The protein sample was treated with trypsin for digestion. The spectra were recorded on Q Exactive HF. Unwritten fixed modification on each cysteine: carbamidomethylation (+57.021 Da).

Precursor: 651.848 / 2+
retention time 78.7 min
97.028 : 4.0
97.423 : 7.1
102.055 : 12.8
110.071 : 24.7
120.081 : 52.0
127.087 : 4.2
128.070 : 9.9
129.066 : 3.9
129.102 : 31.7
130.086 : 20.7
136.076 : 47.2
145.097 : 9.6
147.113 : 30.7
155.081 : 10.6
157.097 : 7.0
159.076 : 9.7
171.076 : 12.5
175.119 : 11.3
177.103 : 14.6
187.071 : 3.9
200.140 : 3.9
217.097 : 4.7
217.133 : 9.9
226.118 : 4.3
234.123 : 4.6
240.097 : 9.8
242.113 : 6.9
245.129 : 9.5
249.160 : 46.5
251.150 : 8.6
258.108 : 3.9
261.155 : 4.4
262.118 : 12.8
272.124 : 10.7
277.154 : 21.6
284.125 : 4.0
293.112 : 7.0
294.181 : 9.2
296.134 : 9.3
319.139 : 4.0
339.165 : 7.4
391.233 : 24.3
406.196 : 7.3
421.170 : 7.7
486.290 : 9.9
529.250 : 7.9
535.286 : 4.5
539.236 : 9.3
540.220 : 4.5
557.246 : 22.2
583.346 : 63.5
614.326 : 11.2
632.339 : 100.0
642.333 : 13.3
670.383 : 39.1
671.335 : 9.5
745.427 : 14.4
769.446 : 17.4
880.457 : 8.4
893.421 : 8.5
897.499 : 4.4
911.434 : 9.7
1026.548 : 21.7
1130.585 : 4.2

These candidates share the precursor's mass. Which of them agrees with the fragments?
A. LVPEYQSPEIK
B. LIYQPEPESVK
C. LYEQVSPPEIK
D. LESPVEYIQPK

C = LYEQVSPPEIK. b and y ion matches: 2 for A, 1 for B, 9 for C and 1 for D.

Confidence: 0.99
Annotation: 102.06 (Imm-E) | 129.10 (y1-H2O) | 130.09 (y1-NH3) | 136.08 (Imm-Y) | 147.11 (y1) | 249.16 (a2) | 277.15 (b2) | 406.20 (b3) | 421.17 (internal YEQ) | 486.29 (y4) | 583.35 (y5) | 670.38 (y6) | 769.45 (y7) | 897.50 (y8) | 1026.55 (y9)